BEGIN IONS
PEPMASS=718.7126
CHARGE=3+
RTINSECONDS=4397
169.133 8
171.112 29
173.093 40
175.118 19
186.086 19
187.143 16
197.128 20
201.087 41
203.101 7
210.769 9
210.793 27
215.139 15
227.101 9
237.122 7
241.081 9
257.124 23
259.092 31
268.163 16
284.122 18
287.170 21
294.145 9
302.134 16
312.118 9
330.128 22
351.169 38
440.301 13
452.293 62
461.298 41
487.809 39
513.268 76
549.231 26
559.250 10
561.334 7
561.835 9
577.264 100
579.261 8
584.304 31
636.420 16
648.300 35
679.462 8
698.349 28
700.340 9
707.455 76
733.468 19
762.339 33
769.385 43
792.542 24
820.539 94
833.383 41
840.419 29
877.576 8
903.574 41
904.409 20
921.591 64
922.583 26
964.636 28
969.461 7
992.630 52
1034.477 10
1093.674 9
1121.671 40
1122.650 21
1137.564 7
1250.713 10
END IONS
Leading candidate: AVIRPVALTAEEAANAPEGM[Oxidation]K (almost certain)
Formula: C92H156N26O31S
Bonds covered: 15 of 20
Peptide ends: one end was not made by the enzyme
Order taken from the database: A1-V2, I3-R4, P5-V6, P17-E18, M20-K21
Marked peaks: 169.133 is int PV-CO, 171.112 is b2, 173.093 is int TA, 186.086 is int AN, 187.143 is int LT-CO, 197.128 is int PV, 201.087 is int AE, 215.139 is int LT, 227.101 is int PE, 241.081 is int EE-H2O, 257.124 is int AAN, 259.092 is int EE, 268.163 is int PVA, 284.122 is int PEG, 287.170 is y3-CH4SO, 294.145 is y2, 302.134 is int TAE, 312.118 is int AEE-H2O, 330.128 is int AEE, 351.169 is y3, 440.301 is b4, 452.293 is b9-H2O++, 461.298 is b9++, 487.809 is b10-H2O++, 513.268 is y5-CH4SO, 559.250 is y5-H2O, 561.334 is b11++, 561.835 is b11++ 13C, 577.264 is y5, 584.304 is y6-CH4SO, 636.420 is b6, 648.300 is y6, 679.462 is a7, 698.349 is y7-CH4SO, 707.455 is b7, 762.339 is y7, 769.385 is y8-CH4SO, 792.542 is a8, 820.539 is b8, 833.383 is y8, 840.419 is y9-CH4SO, 903.574 is b9-H2O, 904.409 is y9, 921.591 is b9, 922.583 is b9 13C, 964.636 is a10, 969.461 is y10-CH4SO, 992.630 is b10, 1093.674 is a11, 1121.671 is b11, 1250.713 is b12

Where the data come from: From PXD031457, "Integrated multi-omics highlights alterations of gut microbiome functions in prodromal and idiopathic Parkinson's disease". Sample conditions: organism: human gut metagenome; material: feces. Digestion: trypsin. Spectra were acquired on Q Exactive HF.